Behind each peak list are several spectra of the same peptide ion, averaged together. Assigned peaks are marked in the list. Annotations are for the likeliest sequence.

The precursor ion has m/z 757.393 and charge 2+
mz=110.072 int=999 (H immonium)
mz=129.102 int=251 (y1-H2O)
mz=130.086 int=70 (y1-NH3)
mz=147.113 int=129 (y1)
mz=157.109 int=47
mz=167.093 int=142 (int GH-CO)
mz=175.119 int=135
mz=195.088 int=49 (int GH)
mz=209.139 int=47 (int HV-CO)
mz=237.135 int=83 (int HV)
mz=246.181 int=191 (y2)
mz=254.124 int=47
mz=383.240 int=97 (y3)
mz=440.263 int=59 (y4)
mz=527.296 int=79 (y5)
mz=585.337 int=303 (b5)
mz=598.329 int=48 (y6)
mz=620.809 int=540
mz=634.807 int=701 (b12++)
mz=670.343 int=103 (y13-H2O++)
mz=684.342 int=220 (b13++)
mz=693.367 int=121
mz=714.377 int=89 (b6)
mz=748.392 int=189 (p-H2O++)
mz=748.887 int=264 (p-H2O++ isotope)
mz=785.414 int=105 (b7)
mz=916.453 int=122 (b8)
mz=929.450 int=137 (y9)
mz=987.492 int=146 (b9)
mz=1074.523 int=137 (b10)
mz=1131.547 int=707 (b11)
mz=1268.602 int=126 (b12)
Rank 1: RISLDEAMASGHVK
Certainty: 0.99
Lower-ranked matches: none in contention
Bonds covered: 9 of 13
Species: Escherichia coli
Stretches of unproven order: R1-D5

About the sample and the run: Species sampled: Escherichia coli. The fragments were produced by HCD.